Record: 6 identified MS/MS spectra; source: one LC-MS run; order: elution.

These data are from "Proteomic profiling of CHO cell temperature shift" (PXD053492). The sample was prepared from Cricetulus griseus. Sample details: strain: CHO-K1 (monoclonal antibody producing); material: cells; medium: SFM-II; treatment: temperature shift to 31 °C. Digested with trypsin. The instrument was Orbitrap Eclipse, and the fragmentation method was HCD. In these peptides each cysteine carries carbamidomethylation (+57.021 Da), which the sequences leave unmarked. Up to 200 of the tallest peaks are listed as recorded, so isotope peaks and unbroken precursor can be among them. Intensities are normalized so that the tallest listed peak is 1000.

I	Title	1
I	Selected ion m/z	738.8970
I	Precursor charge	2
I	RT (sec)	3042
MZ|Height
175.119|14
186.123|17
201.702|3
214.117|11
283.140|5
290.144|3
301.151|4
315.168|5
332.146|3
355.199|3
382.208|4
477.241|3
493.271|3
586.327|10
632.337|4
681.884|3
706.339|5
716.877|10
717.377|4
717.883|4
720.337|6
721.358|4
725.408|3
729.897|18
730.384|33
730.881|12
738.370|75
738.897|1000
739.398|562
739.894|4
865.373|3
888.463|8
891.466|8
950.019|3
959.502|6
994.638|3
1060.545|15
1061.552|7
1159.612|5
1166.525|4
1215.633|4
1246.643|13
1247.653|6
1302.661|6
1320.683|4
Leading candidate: NVSVTAYRPLGGSR (0.90)
Marked peaks: 738.90 [prec^2+] | 739.40 [prec^2+ iso1] | 730.38 [prec-NH3^2+] | 729.90 [prec-H2O^2+] | 186.12 [a2] | 1060.55 [y10-NH3] | 175.12 [y1] | 1246.64 [y12-NH3] | 730.88 [prec-NH3^2+ iso1] | 214.12 [b2] | 586.33 [y6] | 891.47 [b8] | 888.46 [y8-NH3] | 1061.55 [y10-NH3 iso1] | 959.50 [y9-NH3] | 1302.66 [b13] | 1247.65 [y12-NH3 iso1] | 1159.61 [y11-NH3] | 283.14 [b3-H2O] | 739.89 [prec^2+ iso2] | 1215.63 [b12] | 382.21 [b4-H2O] | 632.34 [y12^2+] | 301.15 [b3] | 681.88 [y13^2+] | 725.41 [y7-NH3]

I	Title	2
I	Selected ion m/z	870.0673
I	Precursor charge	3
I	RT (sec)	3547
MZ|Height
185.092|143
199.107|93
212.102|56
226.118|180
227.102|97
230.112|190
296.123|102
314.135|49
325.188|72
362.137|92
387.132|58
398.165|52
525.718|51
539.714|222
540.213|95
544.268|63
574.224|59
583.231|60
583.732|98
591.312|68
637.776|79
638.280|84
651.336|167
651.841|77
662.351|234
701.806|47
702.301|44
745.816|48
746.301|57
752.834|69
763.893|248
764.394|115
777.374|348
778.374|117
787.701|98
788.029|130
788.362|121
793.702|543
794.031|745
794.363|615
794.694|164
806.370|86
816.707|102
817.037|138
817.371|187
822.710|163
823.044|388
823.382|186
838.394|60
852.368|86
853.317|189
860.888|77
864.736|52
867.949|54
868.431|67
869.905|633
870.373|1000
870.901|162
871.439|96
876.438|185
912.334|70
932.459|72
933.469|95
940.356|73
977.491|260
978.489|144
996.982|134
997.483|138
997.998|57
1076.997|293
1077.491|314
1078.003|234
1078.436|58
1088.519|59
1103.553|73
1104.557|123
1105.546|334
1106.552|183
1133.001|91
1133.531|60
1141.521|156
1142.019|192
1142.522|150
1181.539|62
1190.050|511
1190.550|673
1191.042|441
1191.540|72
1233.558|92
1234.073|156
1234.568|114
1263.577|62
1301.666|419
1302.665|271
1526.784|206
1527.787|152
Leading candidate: AASPECEEAHPQPVQTVDASISER (0.99)
Marked peaks: 794.03 [y21^3+ iso1] | 1190.55 [y21^2+ iso1] | 794.36 [y21^3+ iso2] | 793.70 [y21^3+] | 1190.05 [y21^2+] | 1191.04 [y21^2+ iso2] | 1301.67 [y12] | 823.04 [y22^3+ iso1] | 777.37 [y7] | 1105.55 [y10] | 1077.49 [y19^2+ iso1] | 1077.00 [y19^2+] | 1302.67 [y12 iso1] | 977.49 [y9] | 763.89 [y14^2+] | 662.35 [y6] | 1526.78 [y14] | 1142.02 [y20^2+ iso1] | 230.11 [b3] | 823.38 [y22^3+ iso2] | 876.44 [y8] | 1106.55 [y10 iso1] | 226.12 [int PQ] | 651.34 [y12^2+] | 794.69 [y21^3+ iso3] | 822.71 [y22^3+] | 1141.52 [y20^2+] | 1527.79 [y14 iso1] | 1142.52 [y20^2+ iso2] | 978.49 [y9 iso1] | 185.09 [int SP] | 997.48 [y18^2+ iso1] | 996.98 [y18^2+] | 778.37 [y7 iso1] | 764.39 [y14^2+ iso1] | 296.12 [int SPE-H2O] | 227.10 [int PE] | 199.11 [int PE-CO] | 1233.56 [y22^2+] | 1133.00 [y20-NH3^2+] | 651.84 [y12^2+ iso1] | 325.19 [int QPV] | 1191.54 [y21^2+ iso3] | 932.46 [y17^2+] | 591.31 [y5] | 544.27 [y10-H2O^2+] | 1181.54 [y21-NH3^2+] | 1088.52 [y10-NH3] | 387.13 [int PEC] | 212.10 [b3-H2O] | 867.95 [y16^2+] | 314.14 [int SPE]

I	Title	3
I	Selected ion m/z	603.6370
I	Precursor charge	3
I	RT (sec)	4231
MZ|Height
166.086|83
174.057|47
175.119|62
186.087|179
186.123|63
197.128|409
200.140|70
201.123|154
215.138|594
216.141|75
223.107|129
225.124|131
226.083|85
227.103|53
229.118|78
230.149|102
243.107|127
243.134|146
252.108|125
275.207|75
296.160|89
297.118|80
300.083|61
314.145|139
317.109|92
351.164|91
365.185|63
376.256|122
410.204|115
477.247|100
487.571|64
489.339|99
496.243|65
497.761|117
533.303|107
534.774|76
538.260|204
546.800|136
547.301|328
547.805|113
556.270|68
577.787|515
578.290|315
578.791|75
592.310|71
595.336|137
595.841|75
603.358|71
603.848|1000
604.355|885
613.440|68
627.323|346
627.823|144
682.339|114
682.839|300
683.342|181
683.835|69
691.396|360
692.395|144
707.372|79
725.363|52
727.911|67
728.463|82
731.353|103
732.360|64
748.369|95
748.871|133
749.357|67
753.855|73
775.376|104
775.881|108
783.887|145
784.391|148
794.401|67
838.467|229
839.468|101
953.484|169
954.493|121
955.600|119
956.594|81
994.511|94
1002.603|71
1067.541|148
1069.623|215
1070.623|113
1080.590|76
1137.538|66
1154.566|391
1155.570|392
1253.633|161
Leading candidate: ELANQVSNDFSDITKK (0.99)
Marked peaks: 215.14 [a2] | 577.79 [y10^2+] | 1155.57 [y10 iso1] | 1154.57 [y10] | 691.40 [y6] | 627.32 [y11^2+] | 578.29 [y10^2+ iso1] | 682.84 [y12-NH3^2+] | 838.47 [y7] | 538.26 [b5-H2O] | 683.34 [y12-NH3^2+ iso1] | 186.09 [int AN] | 953.48 [y8] | 1253.63 [y11] | 201.12 [int DI-CO] | 1067.54 [y9] | 784.39 [y14^2+ iso1] | 243.13 [b2] | 783.89 [y14^2+] | 627.82 [y11^2+ iso1] | 692.40 [y6 iso1] | 314.15 [int ANQ] | 748.87 [y13^2+ iso1] | 225.12 [b2-H2O] | 243.11 [int NQ] | 376.26 [y3] | 954.49 [y8 iso1] | 410.20 [b4-H2O] | 682.34 [y12-H2O^2+] | 775.88 [y14-NH3^2+ iso1] | 775.38 [y14-NH3^2+] | 230.15 [int TK] | 839.47 [y7 iso1] | 477.25 [y8^2+] | 489.34 [y4] | 748.37 [y13^2+] | 317.11 [int SND] | 296.16 [b3-H2O] | 229.12 [int DI] | 275.21 [y2] | 216.14 [a2 iso1] | 578.79 [y10^2+ iso2] | 556.27 [b5] | 1137.54 [y10-NH3]

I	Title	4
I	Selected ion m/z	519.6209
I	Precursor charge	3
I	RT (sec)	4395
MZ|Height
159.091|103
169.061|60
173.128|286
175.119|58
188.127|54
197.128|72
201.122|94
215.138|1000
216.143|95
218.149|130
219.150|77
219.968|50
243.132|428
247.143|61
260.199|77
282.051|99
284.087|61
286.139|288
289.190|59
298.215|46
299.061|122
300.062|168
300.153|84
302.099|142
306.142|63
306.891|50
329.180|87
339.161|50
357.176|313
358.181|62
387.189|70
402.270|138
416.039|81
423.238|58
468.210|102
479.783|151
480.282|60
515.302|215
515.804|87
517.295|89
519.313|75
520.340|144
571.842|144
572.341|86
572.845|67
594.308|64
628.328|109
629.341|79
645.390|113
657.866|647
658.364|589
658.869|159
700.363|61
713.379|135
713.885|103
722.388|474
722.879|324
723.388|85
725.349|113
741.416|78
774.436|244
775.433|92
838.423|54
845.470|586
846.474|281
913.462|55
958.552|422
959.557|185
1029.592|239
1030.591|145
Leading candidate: LEGDLALAEKDLAAK (0.99)
Marked peaks: 215.14 [a2] | 657.87 [y13^2+] | 658.36 [y13^2+ iso1] | 845.47 [y8] | 722.39 [y14^2+] | 243.13 [b2] | 958.55 [y9] | 357.18 [int GDLA] | 286.14 [int GDL] | 846.47 [y8 iso1] | 774.44 [y7] | 1029.59 [y10] | 515.30 [y10^2+] | 959.56 [y9 iso1] | 658.87 [y13^2+ iso2] | 479.78 [y9^2+] | 1030.59 [y10 iso1] | 571.84 [y11^2+] | 302.10 [int EGD] | 402.27 [y4] | 713.38 [y14-H2O^2+] | 218.15 [y2] | 645.39 [y6] | 713.89 [y14-H2O^2+ iso1] | 216.14 [a2 iso1] | 201.12 [y2-NH3] | 775.43 [y7 iso1] | 517.30 [y5] | 329.18 [int AEK] | 515.80 [y10^2+ iso1] | 572.34 [y11^2+ iso1] | 300.15 [b3] | 572.85 [y11^2+ iso2] | 358.18 [int GDLA iso1] | 284.09 [int EGD-H2O] | 480.28 [y9^2+ iso1] | 289.19 [y3] | 423.24 [y8^2+]

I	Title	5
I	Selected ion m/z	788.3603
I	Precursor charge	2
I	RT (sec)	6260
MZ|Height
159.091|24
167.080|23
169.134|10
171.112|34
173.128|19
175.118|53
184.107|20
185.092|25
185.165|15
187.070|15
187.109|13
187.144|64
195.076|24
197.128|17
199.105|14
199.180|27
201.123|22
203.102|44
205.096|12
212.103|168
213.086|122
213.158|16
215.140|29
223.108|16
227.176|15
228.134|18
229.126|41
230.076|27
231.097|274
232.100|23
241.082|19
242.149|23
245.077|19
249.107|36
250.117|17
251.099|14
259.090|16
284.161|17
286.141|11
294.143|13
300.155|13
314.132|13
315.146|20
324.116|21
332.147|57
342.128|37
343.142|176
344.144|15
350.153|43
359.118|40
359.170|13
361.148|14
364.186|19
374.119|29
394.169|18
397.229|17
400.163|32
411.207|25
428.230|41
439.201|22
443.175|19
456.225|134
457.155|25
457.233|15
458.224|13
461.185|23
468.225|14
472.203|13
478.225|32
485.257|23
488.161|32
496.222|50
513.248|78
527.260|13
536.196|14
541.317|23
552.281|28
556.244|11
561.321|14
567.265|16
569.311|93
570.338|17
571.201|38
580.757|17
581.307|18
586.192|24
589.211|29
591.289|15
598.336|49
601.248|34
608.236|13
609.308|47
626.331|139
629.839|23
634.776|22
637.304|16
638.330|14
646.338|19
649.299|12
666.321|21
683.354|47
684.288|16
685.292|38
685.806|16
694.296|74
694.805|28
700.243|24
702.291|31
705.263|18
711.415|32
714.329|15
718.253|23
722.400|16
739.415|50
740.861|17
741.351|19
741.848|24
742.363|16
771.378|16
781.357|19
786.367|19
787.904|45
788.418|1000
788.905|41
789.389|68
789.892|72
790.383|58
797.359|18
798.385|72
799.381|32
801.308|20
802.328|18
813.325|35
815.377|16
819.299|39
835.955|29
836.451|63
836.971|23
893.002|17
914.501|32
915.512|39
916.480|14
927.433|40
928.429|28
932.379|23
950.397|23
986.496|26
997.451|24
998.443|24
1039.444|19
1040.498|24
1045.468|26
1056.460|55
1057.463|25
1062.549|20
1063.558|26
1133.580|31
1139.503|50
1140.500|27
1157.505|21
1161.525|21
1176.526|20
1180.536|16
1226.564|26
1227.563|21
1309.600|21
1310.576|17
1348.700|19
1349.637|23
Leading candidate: GIPNMLLNDEETET (0.90)
Marked peaks: 231.10 [y2-H2O] | 343.14 [int PNM] | 626.33 [b6] | 456.23 [int IPNM] | 569.31 [int PNMLL] | 513.25 [b5] | 332.15 [y3-H2O] | 739.42 [b7] | 496.22 [b5-NH3] | 598.34 [a6] | 609.31 [b6-NH3] | 683.35 [int PNMLLN] | 350.15 [y3] | 359.12 [int NDE] | 819.30 [y7-H2O] | 249.11 [y2] | 171.11 [b2] | 711.42 [a7] | 488.16 [int NDEE] | 374.12 [int DEE] | 1226.56 [b11] | 1045.47 [y9-H2O] | 461.19 [y4-H2O] | 932.38 [y8-H2O] | 950.40 [y8] | 232.10 [y2-H2O iso1] | 1309.60 [b12-H2O] | 1227.56 [b11 iso1] | 344.14 [int PNM iso1] | 608.24 [y5] | 472.20 [int LNDE]

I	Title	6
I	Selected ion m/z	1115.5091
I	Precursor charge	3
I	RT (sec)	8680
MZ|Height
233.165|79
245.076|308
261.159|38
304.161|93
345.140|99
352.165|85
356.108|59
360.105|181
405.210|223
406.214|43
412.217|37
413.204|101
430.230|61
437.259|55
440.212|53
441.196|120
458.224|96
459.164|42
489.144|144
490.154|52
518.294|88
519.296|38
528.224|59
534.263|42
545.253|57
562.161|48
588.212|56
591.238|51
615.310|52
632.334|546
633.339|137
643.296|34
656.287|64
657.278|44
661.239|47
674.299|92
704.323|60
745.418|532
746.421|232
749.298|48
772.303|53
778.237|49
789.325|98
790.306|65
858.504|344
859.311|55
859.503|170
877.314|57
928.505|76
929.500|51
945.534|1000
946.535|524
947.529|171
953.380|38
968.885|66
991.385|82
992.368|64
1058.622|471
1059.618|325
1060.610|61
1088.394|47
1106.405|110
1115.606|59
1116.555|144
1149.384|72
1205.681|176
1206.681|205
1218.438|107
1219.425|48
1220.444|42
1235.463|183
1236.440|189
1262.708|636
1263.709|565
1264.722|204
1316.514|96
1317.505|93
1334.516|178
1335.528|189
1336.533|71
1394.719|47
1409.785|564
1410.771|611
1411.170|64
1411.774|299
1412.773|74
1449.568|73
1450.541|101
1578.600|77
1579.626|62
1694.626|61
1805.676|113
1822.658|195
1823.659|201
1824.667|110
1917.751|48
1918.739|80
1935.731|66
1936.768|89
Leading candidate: QTDISEDSDDEVDEDEIFGFISLLNLTER (0.99)
Marked peaks: 945.53 [y8] | 1262.71 [y11] | 1263.71 [y11 iso1] | 1409.79 [y12] | 632.33 [y5] | 745.42 [y6] | 946.54 [y8 iso1] | 1058.62 [y9] | 858.50 [y7] | 1059.62 [y9 iso1] | 245.08 [int ED] | 746.42 [y6 iso1] | 405.21 [y3] | 1206.68 [y10 iso1] | 1264.72 [y11 iso2] | 1823.66 [b16 iso1] | 1822.66 [b16] | 1335.53 [b12 iso1] | 1235.46 [b11] | 360.11 [int DDE] | 1334.52 [b12] | 1205.68 [y10] | 859.50 [y7 iso1] | 489.14 [int DEDE] | 633.34 [y5 iso1] | 441.20 [b4-NH3] | 1824.67 [b16 iso2] | 1106.41 [b10] | 1218.44 [b11-NH3] | 345.14 [b3] | 789.33 [b7] | 1316.51 [b12-H2O] | 458.22 [b4] | 304.16 [y2] | 674.30 [b6] | 518.29 [y4] | 352.17 [int FGF] | 991.39 [b9] | 1918.74 [b17-NH3] | 233.17 [int IF-CO] | 1578.60 [b14] | 928.51 [y8-NH3] | 1449.57 [b13] | 1336.53 [b12 iso2] | 1935.73 [b17] | 656.29 [b6-H2O] | 430.23 [a4] | 528.22 [b5-NH3] | 545.25 [b5] | 440.21 [b4-H2O] | 772.30 [b7-NH3] | 615.31 [y5-NH3] | 1917.75 [b17-H2O] | 1088.39 [b10-H2O] | 657.28 [b6-NH3] | 406.21 [y3 iso1] | 519.30 [y4 iso1] | 261.16 [int IF]